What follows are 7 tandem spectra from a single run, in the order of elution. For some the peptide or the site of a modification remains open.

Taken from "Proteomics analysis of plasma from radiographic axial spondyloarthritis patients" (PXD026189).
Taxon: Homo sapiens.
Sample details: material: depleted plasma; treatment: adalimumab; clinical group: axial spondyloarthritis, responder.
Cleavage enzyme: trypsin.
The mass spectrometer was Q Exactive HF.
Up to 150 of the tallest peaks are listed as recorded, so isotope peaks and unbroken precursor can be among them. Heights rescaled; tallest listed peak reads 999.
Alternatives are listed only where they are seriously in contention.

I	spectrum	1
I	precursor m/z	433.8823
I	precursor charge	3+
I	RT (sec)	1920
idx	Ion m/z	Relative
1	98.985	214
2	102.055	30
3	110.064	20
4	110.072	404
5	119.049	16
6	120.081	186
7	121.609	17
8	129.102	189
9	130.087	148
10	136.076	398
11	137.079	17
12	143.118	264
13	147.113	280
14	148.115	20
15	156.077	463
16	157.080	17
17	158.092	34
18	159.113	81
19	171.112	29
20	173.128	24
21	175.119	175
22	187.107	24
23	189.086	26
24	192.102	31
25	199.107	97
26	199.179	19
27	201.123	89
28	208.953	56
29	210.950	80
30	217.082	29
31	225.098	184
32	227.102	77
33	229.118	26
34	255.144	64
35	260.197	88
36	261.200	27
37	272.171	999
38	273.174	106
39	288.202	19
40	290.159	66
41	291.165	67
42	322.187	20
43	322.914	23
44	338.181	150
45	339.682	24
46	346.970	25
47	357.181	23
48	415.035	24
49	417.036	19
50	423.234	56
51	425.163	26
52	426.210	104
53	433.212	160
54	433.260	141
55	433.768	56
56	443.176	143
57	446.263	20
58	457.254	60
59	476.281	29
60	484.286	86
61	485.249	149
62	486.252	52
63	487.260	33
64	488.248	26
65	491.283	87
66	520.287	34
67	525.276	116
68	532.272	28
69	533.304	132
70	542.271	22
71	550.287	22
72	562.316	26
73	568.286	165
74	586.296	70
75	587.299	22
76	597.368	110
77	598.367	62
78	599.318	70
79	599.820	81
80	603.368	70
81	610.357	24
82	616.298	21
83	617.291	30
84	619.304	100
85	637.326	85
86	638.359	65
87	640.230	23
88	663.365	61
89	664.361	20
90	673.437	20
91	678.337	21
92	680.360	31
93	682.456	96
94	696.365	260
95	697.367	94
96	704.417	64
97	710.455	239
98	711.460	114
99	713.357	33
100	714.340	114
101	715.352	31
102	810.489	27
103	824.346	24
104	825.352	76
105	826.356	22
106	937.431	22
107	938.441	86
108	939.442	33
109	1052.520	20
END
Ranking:
#1 HSIFTPETN[Deamidated]PR, probability 0.98
Formula: C57H86N16O19
Calculated monoisotopic mass: 1298.6255 Da
Precursor error: -0.3 ppm
Protein match: Plasminogen (PLG, P00747)
Species: Homo sapiens
Interpreted peaks:
272.171: y2
110.072: Imm-H
120.081: Imm-F
225.098: b2
175.119: y1
568.286: b5-H2O
338.181: b3
485.249: b4
443.176: internal-PETN[Deamidated]
714.340: y6
273.174: y2 isotope
586.296: b5
255.144: y2-NH3
457.254: a4
486.252: b4 isotope
158.092: y1-NH3
487.260: b4 2nd isotope
617.291: y5
102.055: Imm-E
488.248: y4
587.299: b5 isotope

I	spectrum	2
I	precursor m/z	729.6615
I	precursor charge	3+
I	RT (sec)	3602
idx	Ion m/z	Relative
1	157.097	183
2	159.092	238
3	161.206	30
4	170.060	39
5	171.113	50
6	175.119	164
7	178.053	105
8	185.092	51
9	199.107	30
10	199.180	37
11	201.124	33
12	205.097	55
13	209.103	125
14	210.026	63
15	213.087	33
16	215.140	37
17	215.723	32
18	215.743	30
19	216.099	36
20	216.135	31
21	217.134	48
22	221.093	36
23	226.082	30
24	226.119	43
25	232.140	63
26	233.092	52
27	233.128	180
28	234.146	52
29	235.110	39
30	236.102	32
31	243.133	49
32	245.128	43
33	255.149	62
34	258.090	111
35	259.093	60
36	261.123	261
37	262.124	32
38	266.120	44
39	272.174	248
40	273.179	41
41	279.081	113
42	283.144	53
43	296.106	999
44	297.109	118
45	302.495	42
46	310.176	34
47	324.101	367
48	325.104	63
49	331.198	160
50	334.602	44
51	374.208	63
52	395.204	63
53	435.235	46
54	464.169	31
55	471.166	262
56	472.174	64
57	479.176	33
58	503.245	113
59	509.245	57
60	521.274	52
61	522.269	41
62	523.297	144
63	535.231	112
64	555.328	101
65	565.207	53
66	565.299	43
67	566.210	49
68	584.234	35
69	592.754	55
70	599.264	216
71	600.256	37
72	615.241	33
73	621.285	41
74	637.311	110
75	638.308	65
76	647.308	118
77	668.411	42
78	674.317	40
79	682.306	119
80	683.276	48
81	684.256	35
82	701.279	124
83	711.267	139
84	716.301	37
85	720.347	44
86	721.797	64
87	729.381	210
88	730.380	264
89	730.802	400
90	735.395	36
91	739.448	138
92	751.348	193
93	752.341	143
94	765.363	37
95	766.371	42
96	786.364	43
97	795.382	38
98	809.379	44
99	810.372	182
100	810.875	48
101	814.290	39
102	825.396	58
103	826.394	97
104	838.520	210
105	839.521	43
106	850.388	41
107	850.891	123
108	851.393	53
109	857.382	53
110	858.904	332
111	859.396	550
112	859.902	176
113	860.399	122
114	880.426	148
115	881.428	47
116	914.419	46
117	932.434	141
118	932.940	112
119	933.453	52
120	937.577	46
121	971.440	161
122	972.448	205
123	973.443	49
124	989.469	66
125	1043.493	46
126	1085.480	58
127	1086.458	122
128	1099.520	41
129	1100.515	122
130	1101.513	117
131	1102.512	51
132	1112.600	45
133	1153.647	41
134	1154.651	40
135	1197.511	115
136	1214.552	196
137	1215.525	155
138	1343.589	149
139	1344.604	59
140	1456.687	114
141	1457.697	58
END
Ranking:
#1 C[Carbamidomethyl]YFPYLENGYNQN[Deamidated]YGRK, probability 0.50
#2 C[Carbamidomethyl]YFPYLENGYNQ[Deamidated]NYGRK, probability 0.40
#3 something unlisted, probability 0.10
Too few site-determining ions to place the modification firmly.
Interpreted peaks (best match):
296.106: a2
324.101: b2
858.904: y14++
471.166: b3
599.264: y10-NH3++
1214.552: y10
810.372: y13++
1343.589: y11
880.426: y7
523.297: y4
932.434: y15++
1100.515: y9
297.109: a2 isotope
1101.513: y9 isotope
1197.511: y10-NH3
1456.687: y12
503.245: internal-PYLE
932.940: y15++ isotope
472.174: b3 isotope
325.104: b2 isotope
374.208: internal-PYL
1457.697: y12 isotope
521.274: internal-FPYL
1102.512: y9 2nd isotope
810.875: y13++ isotope
881.428: y7 isotope
1043.493: y8
766.371: y6
850.388: y14-NH3++
621.285: y5-NH3
674.317: internal-PYLENG

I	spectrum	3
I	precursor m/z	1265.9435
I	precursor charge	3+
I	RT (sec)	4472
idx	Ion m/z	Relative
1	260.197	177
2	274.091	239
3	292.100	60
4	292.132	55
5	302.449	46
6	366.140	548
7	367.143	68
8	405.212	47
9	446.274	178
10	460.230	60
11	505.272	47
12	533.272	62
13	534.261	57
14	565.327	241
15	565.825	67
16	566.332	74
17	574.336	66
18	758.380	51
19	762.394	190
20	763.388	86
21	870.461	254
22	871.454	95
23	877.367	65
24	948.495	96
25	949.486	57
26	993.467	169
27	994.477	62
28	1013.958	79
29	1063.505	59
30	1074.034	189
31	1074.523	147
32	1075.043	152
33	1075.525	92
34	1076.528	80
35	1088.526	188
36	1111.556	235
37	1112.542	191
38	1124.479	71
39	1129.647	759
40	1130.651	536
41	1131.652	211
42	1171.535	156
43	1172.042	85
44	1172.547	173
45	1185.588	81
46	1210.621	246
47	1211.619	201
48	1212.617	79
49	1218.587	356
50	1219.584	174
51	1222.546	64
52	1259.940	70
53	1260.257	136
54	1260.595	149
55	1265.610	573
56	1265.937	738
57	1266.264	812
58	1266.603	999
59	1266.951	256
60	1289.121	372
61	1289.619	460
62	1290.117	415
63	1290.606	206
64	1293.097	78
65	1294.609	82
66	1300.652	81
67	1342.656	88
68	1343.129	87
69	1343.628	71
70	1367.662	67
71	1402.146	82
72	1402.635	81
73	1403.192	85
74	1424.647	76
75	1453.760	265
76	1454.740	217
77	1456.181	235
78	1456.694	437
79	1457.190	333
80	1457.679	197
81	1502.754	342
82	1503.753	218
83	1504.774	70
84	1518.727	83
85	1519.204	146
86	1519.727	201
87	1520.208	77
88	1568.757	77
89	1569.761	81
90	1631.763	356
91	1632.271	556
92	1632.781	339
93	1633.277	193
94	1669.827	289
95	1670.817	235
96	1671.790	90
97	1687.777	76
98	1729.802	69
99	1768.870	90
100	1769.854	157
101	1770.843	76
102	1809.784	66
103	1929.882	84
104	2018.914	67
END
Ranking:
#1 AAVYQ[Deamidated]PQPHPQPPPYGHC[Carbamidomethyl]VTDSGVVYSVGMQWLK via the M+1 peak, probability 0.90
Formula: C173H252N44O49S2
Calculated monoisotopic mass: 3793.8021 Da
Protein match: Fibronectin (FN1, P02751)
Species: Homo sapiens
Interpreted peaks:
1266.603: p+++ 3rd isotope
1266.264: p+++ 2nd isotope
1265.937: p+++ isotope
1265.610: p+++
1289.619: y23++ isotope
1290.117: y23++ 2nd isotope
1289.121: y23++
1218.587: b11
1669.827: y15
1453.760: y13
1210.621: y10
1111.556: y9
1670.817: y15 isotope
1211.619: y10 isotope
762.394: y6
446.274: y3
260.197: y2
1219.584: b11 isotope
1172.547: b21++ 2nd isotope
993.467: b9
1171.535: b21++
948.495: y8
1768.870: y16
1342.656: b25++
1172.042: b21++ isotope
1518.727: y27++
1569.761: y14 isotope
1212.617: y10 2nd isotope
1013.958: b18++
1293.097: b24++
1568.757: y14
1259.940: p-NH3+++
1729.802: b16
574.336: y4
994.477: b9 isotope
460.230: internal-PQPH
1063.505: b19++
534.261: b5
405.212: b4

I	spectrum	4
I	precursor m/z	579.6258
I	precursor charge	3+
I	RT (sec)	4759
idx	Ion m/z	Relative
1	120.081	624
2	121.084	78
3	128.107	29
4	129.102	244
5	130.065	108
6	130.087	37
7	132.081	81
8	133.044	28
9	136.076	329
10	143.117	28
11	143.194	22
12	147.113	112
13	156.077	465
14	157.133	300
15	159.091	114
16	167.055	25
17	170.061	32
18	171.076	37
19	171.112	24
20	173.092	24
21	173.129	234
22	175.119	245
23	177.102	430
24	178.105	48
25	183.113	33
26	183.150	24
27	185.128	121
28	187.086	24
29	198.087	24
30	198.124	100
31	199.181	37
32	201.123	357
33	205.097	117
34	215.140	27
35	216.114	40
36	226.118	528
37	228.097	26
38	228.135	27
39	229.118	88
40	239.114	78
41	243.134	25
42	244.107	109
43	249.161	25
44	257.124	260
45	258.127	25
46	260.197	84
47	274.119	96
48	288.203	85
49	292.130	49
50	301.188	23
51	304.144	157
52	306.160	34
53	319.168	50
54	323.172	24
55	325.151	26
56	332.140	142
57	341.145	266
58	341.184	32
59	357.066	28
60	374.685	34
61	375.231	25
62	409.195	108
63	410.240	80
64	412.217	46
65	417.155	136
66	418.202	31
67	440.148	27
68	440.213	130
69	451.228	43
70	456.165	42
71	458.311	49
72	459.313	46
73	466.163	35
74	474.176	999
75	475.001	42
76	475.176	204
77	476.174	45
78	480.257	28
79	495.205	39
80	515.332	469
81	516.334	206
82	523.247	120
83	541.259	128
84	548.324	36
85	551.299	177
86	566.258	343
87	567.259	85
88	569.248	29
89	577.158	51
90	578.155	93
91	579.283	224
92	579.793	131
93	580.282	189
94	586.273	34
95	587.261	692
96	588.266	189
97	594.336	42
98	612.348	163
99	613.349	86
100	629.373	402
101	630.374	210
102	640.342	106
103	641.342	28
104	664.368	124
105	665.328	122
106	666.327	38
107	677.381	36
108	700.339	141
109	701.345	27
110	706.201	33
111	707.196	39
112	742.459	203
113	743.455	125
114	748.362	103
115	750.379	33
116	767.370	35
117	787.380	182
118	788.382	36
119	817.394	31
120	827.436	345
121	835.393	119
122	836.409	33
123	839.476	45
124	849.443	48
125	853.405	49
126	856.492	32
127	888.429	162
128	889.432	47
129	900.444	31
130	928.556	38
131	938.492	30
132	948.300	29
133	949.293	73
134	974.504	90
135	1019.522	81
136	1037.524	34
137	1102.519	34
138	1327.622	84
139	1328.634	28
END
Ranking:
#1 ALPQPQN[Deamidated]VTSLLGC[Carbamidomethyl]TH, probability 0.85
#2 ALPQPQ[Deamidated]NVTSLLGC[Carbamidomethyl]TH, probability 0.10
Too few site-determining ions to place the modification firmly.
Formula: C74H121N21O25S
Calculated monoisotopic mass: 1735.8563 Da
Precursor error: -0.4 ppm
Protein match: Hemopexin (HPX, P02790)
Species: Homo sapiens
Interpreted peaks (best match):
474.176: y4
587.261: y5
156.077: y1
566.258: internal-PQPQN[Deamidated]
157.133: a2
341.145: internal-PQN[Deamidated]
257.124: y2
475.176: y4 isotope
588.266: y5 isotope
787.380: y7
888.429: y8
700.339: y6
417.155: y3
440.213: internal-PQN[Deamidated]V
541.259: internal-PQN[Deamidated]VT
665.328: internal-PQPQN[Deamidated]V
185.128: b2
567.259: internal-PQPQN[Deamidated] isotope
1327.622: y12
1019.522: b10-H2O
410.240: b4
239.114: y2-H2O
849.443: b8
889.432: y8 isotope
476.174: y4 2nd isotope
451.228: internal-PQPQ
456.165: y4-H2O
666.327: internal-PQPQN[Deamidated]V isotope
788.382: y7 isotope
1102.519: y10
1037.524: b10
750.379: b7
569.248: y5-H2O
133.044: Imm-C(cam)
1328.634: y12 isotope
701.345: y6 isotope
258.127: y2 isotope
323.172: internal-PQP

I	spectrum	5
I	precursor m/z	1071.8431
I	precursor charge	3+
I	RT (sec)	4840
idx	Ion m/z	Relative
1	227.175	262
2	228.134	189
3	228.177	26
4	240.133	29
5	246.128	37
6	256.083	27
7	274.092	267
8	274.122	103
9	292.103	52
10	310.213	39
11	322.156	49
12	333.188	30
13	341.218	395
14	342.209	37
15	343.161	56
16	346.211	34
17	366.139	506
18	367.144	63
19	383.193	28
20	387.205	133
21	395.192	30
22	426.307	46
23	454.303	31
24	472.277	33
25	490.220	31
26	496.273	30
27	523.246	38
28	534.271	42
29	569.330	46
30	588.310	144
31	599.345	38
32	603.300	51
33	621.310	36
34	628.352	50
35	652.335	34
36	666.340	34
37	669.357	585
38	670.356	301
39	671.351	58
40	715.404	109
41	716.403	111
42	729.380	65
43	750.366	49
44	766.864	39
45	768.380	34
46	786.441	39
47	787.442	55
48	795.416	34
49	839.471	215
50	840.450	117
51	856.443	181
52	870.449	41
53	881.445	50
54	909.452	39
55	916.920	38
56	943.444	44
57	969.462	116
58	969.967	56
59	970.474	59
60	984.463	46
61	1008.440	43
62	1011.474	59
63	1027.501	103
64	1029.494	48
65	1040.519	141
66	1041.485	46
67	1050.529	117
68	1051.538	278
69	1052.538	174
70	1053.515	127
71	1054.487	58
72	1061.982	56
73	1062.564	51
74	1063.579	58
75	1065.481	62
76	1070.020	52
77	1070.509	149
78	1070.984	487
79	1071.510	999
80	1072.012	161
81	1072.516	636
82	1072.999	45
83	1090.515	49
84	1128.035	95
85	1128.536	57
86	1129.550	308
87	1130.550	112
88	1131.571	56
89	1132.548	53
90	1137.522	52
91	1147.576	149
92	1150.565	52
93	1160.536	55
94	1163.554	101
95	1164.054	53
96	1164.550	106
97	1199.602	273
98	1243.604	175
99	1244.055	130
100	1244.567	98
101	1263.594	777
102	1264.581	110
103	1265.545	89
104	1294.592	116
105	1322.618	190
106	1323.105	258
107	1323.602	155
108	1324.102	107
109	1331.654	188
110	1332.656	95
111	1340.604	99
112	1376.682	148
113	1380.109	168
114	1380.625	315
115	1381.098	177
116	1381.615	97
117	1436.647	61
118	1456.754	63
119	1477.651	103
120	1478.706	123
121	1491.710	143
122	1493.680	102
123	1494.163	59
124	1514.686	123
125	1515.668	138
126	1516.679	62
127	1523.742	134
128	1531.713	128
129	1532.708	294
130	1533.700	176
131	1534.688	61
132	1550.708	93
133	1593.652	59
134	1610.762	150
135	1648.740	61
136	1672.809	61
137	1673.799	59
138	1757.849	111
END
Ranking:
#1 LLNLDGTC[Carbamidomethyl]ADSYSFVFSRDPN[Deamidated]GLPPEAQK via the M+1 peak, probability 0.90
Formula: C141H214N36O48S
Calculated monoisotopic mass: 3211.5132 Da
Protein match: Retinol-binding protein 4 (RBP4, P02753)
Species: Homo sapiens
Interpreted peaks:
1071.510: p+++
1263.594: b23-H2O++
669.357: y6
341.218: b3
670.356: y6 isotope
1051.538: y10
227.175: b2
839.471: y8
1322.618: y24++
1052.538: y10 isotope
1380.109: y25++
1164.550: y21++ 2nd isotope
1493.680: y27++
1163.554: y21++
1128.035: y20++
1436.647: y26++
1128.536: y20++ isotope
343.161: internal-NLD
1160.536: b11
1164.054: y21++ isotope
569.330: b5
426.307: a4
652.335: y6-NH3
346.211: y3
454.303: b4
395.192: internal-PPEA
383.193: internal-PN[Deamidated]GL
228.177: b2 isotope

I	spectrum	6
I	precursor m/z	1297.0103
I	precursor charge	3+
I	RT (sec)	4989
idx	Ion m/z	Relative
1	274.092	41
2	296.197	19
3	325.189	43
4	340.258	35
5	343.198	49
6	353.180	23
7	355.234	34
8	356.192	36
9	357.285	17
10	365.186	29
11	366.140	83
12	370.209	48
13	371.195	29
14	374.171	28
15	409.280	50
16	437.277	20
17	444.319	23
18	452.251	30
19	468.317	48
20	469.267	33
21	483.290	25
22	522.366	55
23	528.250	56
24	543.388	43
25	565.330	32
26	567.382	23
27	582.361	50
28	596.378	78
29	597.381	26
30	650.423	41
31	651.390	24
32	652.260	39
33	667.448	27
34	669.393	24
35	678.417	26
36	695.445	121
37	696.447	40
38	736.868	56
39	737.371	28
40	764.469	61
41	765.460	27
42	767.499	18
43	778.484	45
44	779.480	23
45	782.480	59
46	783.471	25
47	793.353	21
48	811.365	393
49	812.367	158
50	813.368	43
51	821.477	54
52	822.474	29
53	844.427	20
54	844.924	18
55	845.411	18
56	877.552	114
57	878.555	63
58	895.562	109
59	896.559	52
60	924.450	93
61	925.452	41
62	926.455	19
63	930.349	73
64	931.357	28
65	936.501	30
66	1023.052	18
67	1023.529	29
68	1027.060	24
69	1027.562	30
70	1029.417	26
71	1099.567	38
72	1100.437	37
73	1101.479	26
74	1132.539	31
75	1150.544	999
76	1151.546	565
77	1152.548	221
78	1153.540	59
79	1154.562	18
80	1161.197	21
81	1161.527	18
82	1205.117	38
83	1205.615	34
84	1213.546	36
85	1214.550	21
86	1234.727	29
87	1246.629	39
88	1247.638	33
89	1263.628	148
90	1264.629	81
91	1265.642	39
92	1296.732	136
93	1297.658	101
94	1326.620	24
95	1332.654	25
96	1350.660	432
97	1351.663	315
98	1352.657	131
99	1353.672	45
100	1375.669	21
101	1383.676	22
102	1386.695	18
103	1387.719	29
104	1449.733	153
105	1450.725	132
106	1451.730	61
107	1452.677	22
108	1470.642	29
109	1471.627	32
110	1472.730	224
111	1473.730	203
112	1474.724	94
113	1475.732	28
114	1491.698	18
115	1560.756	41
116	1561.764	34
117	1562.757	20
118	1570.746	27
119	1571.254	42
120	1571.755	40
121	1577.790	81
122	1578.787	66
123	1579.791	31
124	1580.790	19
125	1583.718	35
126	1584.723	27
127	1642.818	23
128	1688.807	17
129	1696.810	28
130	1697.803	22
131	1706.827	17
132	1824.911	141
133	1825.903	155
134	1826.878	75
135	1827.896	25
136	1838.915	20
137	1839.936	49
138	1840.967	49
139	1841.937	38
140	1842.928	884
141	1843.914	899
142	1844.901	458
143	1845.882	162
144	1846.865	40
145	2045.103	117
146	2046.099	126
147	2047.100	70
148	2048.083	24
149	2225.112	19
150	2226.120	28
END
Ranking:
#1 RLTLQGIISWGSGC[Carbamidomethyl]GDRNKPGVYTDVAYYLAWIR via the M+3 peak, probability 0.60
#2 something unlisted, probability 0.40
Interpreted peaks:
877.552: b8-H2O
895.562: b8
878.555: b8-H2O isotope
764.469: b7-H2O
782.480: b7
896.559: b8 isotope
765.460: b7-NH3
483.290: b9-NH3++
651.390: b6-H2O
669.393: b6
1452.677: y25++
845.411: y14++
1706.827: b31++

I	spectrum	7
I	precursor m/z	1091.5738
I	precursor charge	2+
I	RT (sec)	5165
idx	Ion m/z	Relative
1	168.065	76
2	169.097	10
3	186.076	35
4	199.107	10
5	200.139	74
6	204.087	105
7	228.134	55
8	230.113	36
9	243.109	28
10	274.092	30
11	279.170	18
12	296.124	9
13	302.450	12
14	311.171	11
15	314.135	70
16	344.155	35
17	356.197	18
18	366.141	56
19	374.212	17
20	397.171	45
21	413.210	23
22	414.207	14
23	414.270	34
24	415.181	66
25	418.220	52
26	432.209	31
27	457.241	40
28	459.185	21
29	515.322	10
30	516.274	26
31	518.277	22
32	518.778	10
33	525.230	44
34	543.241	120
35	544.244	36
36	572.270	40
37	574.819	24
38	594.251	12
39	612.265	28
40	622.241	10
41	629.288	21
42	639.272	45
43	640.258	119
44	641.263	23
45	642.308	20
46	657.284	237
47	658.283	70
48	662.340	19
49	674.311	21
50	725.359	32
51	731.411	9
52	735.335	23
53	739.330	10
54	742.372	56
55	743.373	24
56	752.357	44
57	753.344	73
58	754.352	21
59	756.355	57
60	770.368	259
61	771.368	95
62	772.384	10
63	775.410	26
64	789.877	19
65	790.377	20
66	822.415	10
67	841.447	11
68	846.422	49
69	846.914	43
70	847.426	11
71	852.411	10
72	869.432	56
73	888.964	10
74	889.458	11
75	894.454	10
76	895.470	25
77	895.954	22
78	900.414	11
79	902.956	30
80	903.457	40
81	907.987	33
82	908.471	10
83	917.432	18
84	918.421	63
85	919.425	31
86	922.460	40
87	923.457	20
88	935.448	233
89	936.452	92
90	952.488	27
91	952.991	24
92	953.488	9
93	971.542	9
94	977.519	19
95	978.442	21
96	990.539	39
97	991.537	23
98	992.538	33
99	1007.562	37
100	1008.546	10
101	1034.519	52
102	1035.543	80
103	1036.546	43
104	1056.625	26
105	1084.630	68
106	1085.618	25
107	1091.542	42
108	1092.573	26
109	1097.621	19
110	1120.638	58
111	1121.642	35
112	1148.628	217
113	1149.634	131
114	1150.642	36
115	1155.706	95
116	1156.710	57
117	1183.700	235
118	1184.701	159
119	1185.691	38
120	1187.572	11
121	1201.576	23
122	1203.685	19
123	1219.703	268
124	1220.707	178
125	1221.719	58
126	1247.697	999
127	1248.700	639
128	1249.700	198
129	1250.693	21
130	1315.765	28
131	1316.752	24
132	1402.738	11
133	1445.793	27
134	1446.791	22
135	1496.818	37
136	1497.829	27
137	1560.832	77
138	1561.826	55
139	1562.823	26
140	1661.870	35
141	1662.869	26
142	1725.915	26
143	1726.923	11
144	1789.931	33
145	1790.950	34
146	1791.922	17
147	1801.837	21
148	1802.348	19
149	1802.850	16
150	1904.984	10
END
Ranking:
#1 FNRPFLM[Oxidation]IIVPTDTQNIF, probability 0.99
Formula: C102H156N24O27S
Calculated monoisotopic mass: 2181.1292 Da
Precursor error: +1.7 ppm
Protein match: Alpha-1-antichymotrypsin (SERPINA3, P01011)
Species: Homo sapiens
Peptide ends: one end was not made by the enzyme
Interpreted peaks:
1247.697: b10
1248.700: b10 isotope
1219.703: a10
657.284: internal-PTDTQN
1183.700: b10-CH4SO
935.448: y8
1148.628: b9
1249.700: b10 2nd isotope
1220.707: a10 isotope
1184.701: b10-CH4SO isotope
1149.634: b9 isotope
543.241: internal-PTDTQ
936.452: y8 isotope
1035.543: b8
1560.832: b13
658.283: internal-PTDTQN isotope
314.135: internal-PTD
1084.630: b9-CH4SO
415.181: internal-PTDT
918.421: y8-NH3
1120.638: a9
1221.719: a10 2nd isotope
1561.826: b13 isotope
1034.519: y9
418.220: b3
1036.546: b8 isotope
922.460: b7
457.241: internal-TQNI
1496.818: b13-CH4SO
544.244: internal-PTDTQ isotope
1150.642: b9 2nd isotope
344.155: internal-TQN
1121.642: a9 isotope
1661.870: b14
1790.950: b15 isotope
1789.931: b15
919.425: y8-NH3 isotope
952.488: b16++
1445.793: b12
1497.829: b13-CH4SO isotope
1562.823: b13 2nd isotope
1662.869: b14 isotope
895.470: b15++
952.991: b16++ isotope
574.819: b9++
1446.791: b12 isotope
1250.693: b10 3rd isotope
459.185: internal-DTQN
923.457: b7 isotope
662.340: b5
917.432: y8-H2O
279.170: y2
374.212: internal-LM[Oxidation]I
953.488: b16++ 2nd isotope
296.124: internal-PTD-H2O
971.542: b8-CH4SO
731.411: internal-PFLM[Oxidation]II